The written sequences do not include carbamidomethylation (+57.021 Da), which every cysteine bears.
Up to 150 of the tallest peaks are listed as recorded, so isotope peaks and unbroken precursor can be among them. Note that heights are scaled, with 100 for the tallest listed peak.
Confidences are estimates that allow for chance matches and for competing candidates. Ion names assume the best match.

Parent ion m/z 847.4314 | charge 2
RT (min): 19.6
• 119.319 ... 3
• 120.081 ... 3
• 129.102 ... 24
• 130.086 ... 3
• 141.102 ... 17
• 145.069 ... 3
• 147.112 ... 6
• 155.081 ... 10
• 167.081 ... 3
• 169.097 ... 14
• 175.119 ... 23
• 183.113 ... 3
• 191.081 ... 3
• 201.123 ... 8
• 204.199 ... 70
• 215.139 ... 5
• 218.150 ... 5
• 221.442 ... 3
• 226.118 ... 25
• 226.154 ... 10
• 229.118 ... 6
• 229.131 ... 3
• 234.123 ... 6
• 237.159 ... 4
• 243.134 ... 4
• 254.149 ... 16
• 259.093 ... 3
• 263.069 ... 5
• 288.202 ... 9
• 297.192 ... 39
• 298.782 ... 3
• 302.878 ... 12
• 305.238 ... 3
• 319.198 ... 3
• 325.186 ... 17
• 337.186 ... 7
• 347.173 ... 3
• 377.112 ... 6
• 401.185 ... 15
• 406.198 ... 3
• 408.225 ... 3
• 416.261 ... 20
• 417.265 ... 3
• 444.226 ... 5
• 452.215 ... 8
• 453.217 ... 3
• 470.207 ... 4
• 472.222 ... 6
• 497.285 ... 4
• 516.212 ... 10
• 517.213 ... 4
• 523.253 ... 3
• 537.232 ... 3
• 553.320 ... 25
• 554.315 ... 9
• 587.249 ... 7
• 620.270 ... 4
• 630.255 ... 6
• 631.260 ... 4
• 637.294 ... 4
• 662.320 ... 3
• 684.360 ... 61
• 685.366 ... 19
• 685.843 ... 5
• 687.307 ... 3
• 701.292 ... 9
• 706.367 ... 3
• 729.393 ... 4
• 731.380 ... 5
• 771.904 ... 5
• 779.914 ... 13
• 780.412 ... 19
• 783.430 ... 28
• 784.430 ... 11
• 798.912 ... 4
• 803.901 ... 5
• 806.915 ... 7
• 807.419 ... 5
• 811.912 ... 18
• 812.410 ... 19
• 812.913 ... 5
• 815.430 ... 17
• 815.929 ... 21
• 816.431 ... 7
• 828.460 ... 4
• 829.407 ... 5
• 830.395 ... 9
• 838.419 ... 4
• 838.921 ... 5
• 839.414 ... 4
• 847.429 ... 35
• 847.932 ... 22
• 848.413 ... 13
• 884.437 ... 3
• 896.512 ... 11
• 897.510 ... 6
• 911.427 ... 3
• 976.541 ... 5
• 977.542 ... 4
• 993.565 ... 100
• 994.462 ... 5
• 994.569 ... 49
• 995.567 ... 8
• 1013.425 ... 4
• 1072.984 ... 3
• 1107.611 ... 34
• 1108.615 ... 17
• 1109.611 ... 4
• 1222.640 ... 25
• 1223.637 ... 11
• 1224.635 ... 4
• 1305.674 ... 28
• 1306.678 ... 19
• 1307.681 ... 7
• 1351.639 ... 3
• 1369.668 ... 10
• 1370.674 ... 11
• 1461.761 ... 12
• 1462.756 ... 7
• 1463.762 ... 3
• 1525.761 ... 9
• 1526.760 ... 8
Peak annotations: 175.119 is y1+ +R; 288.202 is y2+ +L; 416.261 is y3+ +Q; 553.320 is y4+ +H; 684.360 is y5+ +M; 783.430 is y6+ +V; 896.512 is y7+ +L; 993.565 is y8+ +P; 497.285 is y8++; 1107.611 is y9+ +N; 1222.640 is y10+ +D; 1369.668 is y11+ +M(ox); 1525.761 is y13+ +GV; 811.912 is y14++ +P; 169.097 is b2+ +AP; 226.118 is b3+ +G; 325.186 is b4+ +V; 472.222 is b5+ +M(ox); 587.249 is b6+ +D; 701.292 is b7+ +N; 911.427 is b9+ +PL; 976.541 is y8-NH3+; 1305.674 is y11-CH4SO+; 1461.761 is y13-CH4SO+; 779.914 is y14-CH4SO++; 408.225 is b5-CH4SO+; 523.253 is b6-CH4SO+; 637.294 is b7-CH4SO+; 141.102 is a2+; 297.192 is a4+; 444.226 is a5+; 815.430 is parent-CH4SO++; 838.419 is parent-H2O++; 847.429 is parent++; 155.081 is internal PG; 254.149 is internal PGV; 263.069 is internal M(ox)D; 377.112 is internal M(ox)DN; 401.185 is internal PGVM(ox); 516.212 is internal PGVM(ox)D; 630.255 is internal PGVM(ox)DN; 706.367 is internal PLVMHQ; 417.265 is y3+ isotope; 517.213 is internal PGVM(ox)D isotope; 631.260 is internal PGVM(ox)DN isotope; 685.366 is y5+ isotope; 780.412 is y14-CH4SO++ isotope; 784.430 is y6+ isotope; 812.410 is y14++ isotope; 812.913 is y14++ 2nd isotope; 815.929 is parent-CH4SO++ isotope; 816.431 is parent-CH4SO++ 2nd isotope; 838.921 is parent-H2O++ isotope; 847.932 is parent++ isotope; 897.510 is y7+ isotope; 977.542 is y8-NH3+ isotope; 994.569 is y8+ isotope; 995.567 is y8+ 2nd isotope; 1108.615 is y9+ isotope; 1109.611 is y9+ 2nd isotope; 1223.637 is y10+ isotope; 1224.635 is y10+ 2nd isotope; 1306.678 is y11-CH4SO+ isotope; 1307.681 is y11-CH4SO+ 2nd isotope; 1370.674 is y11+ isotope; 1462.756 is y13-CH4SO+ isotope; 1463.762 is y13-CH4SO+ 2nd isotope; 1526.760 is y13+ isotope
Candidate: APGVM(ox)DNPLVMHQLR
Est. probability: 99%
Modified residues: oxidation on M5
Share of listed intensity explained: 75%
Cleavages seen: 14 of 14
Protein's organism: Mus musculus
Neutral mass: 1692.848 Da
Residues whose order the peaks leave open: none

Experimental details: Sample: Mus musculus. The sample: treatment: IgG control pull-down. The digestion used trypsin. MS instrument: Q Exactive | fragmentation: HCD.